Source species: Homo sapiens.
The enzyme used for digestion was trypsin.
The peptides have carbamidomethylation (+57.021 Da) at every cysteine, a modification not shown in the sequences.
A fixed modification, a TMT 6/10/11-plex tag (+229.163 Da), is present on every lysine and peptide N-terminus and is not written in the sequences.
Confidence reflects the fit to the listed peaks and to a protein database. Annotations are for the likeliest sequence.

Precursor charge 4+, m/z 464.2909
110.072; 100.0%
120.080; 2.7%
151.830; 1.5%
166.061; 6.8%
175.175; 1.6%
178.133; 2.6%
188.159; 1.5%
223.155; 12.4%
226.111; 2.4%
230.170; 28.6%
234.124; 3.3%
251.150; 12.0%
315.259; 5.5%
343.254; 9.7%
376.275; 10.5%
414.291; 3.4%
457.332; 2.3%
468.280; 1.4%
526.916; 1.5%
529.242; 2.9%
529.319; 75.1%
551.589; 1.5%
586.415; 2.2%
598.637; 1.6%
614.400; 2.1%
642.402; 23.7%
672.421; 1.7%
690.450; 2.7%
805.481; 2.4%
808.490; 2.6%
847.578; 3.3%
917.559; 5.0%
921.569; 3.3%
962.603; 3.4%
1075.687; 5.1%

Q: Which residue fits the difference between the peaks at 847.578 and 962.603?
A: The gap is 115.025, which matches aspartate (D), residue mass 115.027.

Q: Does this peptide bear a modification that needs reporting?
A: No modification to report.

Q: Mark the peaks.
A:
376.275 y1
847.578 y3
962.603 y4
1075.687 y5
343.254 b1
414.291 b2
529.319 b3
642.402 b4
315.259 a1
223.155 internal LH-CO
251.150 internal LH
110.072 imm H
230.170 whole tag

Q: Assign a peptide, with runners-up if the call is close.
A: {"LADLHLDNKK": 0.99}

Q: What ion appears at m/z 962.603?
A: Ion: y4. m/z: 962.603. Corresponds to the last 4 residues (DNKK), charge 1+.